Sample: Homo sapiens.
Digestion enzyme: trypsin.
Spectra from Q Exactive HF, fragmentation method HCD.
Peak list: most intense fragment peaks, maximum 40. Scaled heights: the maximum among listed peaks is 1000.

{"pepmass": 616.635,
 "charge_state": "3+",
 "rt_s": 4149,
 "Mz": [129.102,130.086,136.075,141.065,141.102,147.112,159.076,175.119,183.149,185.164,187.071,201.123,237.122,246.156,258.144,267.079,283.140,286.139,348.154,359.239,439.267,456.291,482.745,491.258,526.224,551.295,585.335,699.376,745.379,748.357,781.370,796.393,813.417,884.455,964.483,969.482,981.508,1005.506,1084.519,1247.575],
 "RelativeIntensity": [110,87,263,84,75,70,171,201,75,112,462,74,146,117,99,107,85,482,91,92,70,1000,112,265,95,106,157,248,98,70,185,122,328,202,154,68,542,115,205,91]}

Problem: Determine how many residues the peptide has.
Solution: Residue count: 17.

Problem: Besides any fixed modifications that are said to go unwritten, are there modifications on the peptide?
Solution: No, nothing to report.

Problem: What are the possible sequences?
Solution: GEVITTYCPANNEPIAR (confidence 99%)

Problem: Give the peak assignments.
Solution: y_4 at 456.291, y_9 at 981.508, b_3 at 286.139, b_2 at 187.071, y_7 at 813.417, y_9++ at 491.258, imm Y at 136.075, y_6 at 699.376, y_10 at 1084.519, y_8 at 884.455, y_1 at 175.119, a_2 at 159.076, y_5 at 585.335, y_9-NH3 at 964.483, y_7-NH3 at 796.393, y_2 at 246.156, y_9-NH3++ at 482.745, int YC at 267.079, a_3 at 258.144, int PANNE at 526.224, y_3 at 359.239, y_11 at 1247.575, int PAN at 283.140, y_4-NH3 at 439.267

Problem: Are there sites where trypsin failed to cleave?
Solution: Missed cleavages: none.

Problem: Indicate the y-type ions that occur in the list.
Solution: y1, y2, y3, y4, y5, y6, y7, y8, y9, y10 and y11.

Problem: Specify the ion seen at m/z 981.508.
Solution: m/z 981.508 corresponds to y_9, i.e. the last 9 residues (PANNEPIAR), charge 1+.

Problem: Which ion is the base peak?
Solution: Identity of m/z 456.291: y_4 - the last 4 residues (PIAR), charge 1+.